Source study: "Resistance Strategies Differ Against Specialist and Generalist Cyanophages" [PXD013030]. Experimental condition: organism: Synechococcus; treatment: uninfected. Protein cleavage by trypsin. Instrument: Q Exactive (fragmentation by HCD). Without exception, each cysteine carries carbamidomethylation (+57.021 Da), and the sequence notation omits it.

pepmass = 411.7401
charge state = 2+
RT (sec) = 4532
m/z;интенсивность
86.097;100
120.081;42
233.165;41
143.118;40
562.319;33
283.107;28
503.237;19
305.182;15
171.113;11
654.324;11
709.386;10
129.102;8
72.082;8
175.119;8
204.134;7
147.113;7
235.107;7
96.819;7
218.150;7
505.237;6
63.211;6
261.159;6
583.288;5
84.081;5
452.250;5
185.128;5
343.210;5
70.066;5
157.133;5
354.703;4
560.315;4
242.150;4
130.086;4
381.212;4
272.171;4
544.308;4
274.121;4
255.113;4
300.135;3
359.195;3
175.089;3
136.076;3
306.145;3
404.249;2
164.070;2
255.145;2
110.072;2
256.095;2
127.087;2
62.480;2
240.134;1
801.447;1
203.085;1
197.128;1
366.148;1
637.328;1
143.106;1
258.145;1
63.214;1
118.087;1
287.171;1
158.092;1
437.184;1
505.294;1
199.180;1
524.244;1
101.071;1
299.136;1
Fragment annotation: 72.082 (imm(V)), 84.081 (imm(K-NH3)), 86.097 (imm(L/I)), 120.081 (imm(F)), 129.102 (y1-H2O), 130.086 (y1-NH3), 147.113 (y1), 204.134 (y2), 233.165 (a2), 240.134 (internal-GTV-H2O), 258.145 (internal-GTV), 261.159 (b2), 287.171 (y3-H2O), 305.182 (y3), 306.145 (internal-FGT), 359.195 (internal-GTVT), 404.249 (y4), 505.294 (y5), 544.308 (y6-H2O), 562.319 (y6), 709.386 (y7)
Possible identities:
  LFGTVTGK [0.99]
Modifications: none; Monoisotopic mass: 821.4647 Da; Precursor error: +1.1 ppm; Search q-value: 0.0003; Order not fixed by the main ion series: none
Probably mixed in: GLAMAYAK (2+), giving 171.113 (b2), 218.150 (y2), 242.150 (b3), 381.212 (y3), 452.250 (y4), 583.288 (y5), 654.324 (y6)